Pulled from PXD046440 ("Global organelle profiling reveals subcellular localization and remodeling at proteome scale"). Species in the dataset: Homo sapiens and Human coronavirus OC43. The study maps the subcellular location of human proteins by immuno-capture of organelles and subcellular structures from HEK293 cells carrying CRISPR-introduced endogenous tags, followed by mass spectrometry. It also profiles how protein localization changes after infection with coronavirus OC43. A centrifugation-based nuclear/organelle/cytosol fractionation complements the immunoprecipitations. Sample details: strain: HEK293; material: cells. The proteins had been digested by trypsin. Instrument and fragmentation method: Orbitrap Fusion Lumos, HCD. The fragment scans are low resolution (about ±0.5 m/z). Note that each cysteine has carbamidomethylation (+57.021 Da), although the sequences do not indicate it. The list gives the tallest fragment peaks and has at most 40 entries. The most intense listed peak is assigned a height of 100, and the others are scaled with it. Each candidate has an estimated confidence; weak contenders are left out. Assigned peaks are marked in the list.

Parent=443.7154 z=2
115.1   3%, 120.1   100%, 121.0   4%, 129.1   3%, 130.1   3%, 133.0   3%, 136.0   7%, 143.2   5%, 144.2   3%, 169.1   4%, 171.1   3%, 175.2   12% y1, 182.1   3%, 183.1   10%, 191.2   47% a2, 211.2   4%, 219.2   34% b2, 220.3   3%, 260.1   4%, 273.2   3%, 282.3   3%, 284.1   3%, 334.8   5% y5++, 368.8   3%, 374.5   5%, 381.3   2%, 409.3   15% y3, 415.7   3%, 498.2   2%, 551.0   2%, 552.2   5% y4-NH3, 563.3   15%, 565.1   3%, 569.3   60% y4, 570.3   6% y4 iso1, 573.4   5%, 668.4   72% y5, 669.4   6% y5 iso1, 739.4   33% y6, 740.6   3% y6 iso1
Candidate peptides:
1. FAVCSFR - almost certain, 99%
Calculated monoisotopic mass: 885.4167 Da | Error: -0.5 ppm | Cleavages seen: 5 of 6 | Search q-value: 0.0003 | Protein's organism: Homo sapiens